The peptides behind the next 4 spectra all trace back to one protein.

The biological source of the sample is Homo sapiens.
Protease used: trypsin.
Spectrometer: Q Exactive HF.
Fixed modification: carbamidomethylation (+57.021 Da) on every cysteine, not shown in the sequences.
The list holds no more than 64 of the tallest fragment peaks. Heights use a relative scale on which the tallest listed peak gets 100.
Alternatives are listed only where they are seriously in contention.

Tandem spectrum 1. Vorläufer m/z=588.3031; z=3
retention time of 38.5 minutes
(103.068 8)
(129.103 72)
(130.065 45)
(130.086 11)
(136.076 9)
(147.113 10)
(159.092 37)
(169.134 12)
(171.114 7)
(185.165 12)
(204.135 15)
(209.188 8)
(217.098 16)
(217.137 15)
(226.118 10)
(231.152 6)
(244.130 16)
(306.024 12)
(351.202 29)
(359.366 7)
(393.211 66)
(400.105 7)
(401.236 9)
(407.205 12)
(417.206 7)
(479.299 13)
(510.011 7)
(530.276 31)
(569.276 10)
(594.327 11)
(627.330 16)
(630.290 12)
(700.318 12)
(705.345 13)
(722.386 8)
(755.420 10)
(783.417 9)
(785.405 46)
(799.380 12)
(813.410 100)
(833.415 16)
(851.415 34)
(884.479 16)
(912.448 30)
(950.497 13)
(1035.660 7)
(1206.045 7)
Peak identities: y1-H2O = 129.103 | y1-NH3 = 130.086 | y1 = 147.113 | immonium W = 159.092 | y2 = 204.135 | a2 = 217.137 | internal-DK = 244.130 | y3 = 351.202 | b3 = 401.236 | b6 2+ = 407.205 | y4 = 479.299 | b4 = 530.276 | y5 = 594.327 | b5 = 627.330 | y6 = 722.386 | b6 = 813.410 | y7-H2O = 833.415 | y8 = 950.497
Interpretation: IMREPWVEQDKFGK [very strong]

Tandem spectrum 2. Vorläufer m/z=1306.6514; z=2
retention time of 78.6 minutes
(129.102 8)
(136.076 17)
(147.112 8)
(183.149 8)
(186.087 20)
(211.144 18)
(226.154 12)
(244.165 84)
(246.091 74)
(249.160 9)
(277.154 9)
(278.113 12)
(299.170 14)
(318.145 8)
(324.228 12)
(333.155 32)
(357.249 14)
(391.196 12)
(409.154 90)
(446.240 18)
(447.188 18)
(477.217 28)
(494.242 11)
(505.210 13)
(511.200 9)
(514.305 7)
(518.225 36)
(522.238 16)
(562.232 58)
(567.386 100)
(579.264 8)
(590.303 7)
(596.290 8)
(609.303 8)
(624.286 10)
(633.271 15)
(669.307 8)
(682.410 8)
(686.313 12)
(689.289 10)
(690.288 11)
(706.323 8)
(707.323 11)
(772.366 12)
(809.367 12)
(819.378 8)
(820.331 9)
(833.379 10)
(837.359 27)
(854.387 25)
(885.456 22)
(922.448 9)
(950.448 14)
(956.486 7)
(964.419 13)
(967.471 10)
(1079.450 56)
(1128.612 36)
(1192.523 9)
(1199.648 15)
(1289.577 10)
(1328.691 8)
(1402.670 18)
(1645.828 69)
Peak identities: y1-H2O = 129.102 | immonium Y = 136.076 | y1 = 147.112 | internal-LP-CO = 183.149 | internal-GQ = 186.087 | internal-LP = 211.144 | y2-H2O = 226.154 | y2 = 244.165 | b2 = 246.091 | internal-YI-CO = 249.160 | internal-YI = 277.154 | internal-NY = 278.113 | internal-IGQ = 299.170 | internal-PGY = 318.145 | internal-PLL = 324.228 | internal-GQF = 333.155 | y3 = 357.249 | internal-NYI = 391.196 | b3 = 409.154 | internal-IGQF = 446.240 | internal-PGYE = 447.188 | a4 = 494.242 | b4-NH3 = 505.210 | internal-PGYEA = 518.225 | b4 = 522.238 | b5-NH3 = 562.232 | y5 = 567.386 | b5 = 579.264 | y6 = 682.410 | b6-NH3 = 690.288 | b6 = 707.323 | b7-NH3 = 837.359 | b7 = 854.387 | b8-NH3 = 950.448 | b8 = 967.471 | y10 = 1128.612 | y11 = 1199.648 | y12 = 1328.691 | y15 = 1645.828
Interpretation: MNYIGQFLPGYEAPAFMDPLLPK [very strong]

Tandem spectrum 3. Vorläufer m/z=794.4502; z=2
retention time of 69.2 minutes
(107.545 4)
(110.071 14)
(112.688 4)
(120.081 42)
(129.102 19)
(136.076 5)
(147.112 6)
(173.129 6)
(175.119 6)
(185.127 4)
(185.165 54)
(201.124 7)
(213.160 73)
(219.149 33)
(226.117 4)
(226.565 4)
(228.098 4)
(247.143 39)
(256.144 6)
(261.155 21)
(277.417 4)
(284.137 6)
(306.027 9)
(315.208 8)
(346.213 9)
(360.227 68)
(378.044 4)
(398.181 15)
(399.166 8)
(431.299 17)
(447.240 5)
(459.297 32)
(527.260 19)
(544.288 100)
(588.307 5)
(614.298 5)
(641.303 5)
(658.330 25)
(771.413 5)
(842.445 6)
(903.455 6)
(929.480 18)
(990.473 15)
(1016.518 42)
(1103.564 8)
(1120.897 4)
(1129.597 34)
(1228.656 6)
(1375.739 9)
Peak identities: immonium F = 120.081 | y1-H2O = 129.102 | y1 = 147.112 | internal-LS-CO = 173.129 | internal-AL = 185.127 | a2 = 185.165 | internal-LS = 201.124 | b2 = 213.160 | internal-VF-CO = 219.149 | internal-VF = 247.143 | internal-PW-CO = 256.144 | y2 = 261.155 | internal-PW = 284.137 | internal-VFV = 346.213 | b3 = 360.227 | internal-NPW = 398.181 | a4 = 431.299 | y3 = 447.240 | b4 = 459.297 | y4-NH3 = 527.260 | y4 = 544.288 | y5-NH3 = 641.303 | y5 = 658.330 | y6 = 771.413 | y7 = 842.445 | y8 = 929.480 | y9 = 1016.518 | y10 = 1129.597 | y11 = 1228.656 | y12 = 1375.739
Interpretation: IVFVLSSALNPWNK [very strong]

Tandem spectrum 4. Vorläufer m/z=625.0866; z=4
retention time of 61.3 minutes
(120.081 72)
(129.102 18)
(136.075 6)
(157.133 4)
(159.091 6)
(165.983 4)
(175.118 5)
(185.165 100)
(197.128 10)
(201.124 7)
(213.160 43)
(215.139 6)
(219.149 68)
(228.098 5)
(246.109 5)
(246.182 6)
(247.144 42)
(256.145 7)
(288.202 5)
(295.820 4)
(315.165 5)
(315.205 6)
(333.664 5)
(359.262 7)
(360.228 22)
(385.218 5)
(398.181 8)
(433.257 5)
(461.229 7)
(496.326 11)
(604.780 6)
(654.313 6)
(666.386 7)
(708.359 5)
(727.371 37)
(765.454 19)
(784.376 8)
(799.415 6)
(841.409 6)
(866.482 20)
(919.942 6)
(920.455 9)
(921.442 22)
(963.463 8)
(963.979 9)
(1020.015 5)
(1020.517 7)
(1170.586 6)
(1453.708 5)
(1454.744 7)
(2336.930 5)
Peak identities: immonium F = 120.081 | y1-H2O = 129.102 | immonium W = 159.091 | a2 = 185.165 | internal-LS = 201.124 | b2 = 213.160 | internal-VF-CO = 219.149 | internal-SSA-H2O = 228.098 | internal-SSA = 246.109 | y2 = 246.182 | internal-VF = 247.144 | y3 = 359.262 | b3 = 360.228 | internal-NPW = 398.181 | y4 = 496.326 | y12 2+ = 727.371 | y13 2+ = 784.376 | y7 = 799.415 | y17 2+ = 963.463 | y18 2+ = 1020.015 | y18 2+ iso1 = 1020.517 | y10 = 1170.586 | y12 = 1453.708
Interpretation: IVFVLSSALNPWNKEMGDHLVK [very strong]

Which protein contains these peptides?
4-hydroxyphenylpyruvate dioxygenase (HPD, P32754).

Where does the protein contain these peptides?
IVFVLSSALNPWNK (67-80), IVFVLSSALNPWNKEMGDHLVK (67-88), IMREPWVEQDKFGK (117-130), MNYIGQFLPGYEAPAFMDPLLPK (150-172).

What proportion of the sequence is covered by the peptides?
They cover 15% of the protein, 59 of its 393 residues.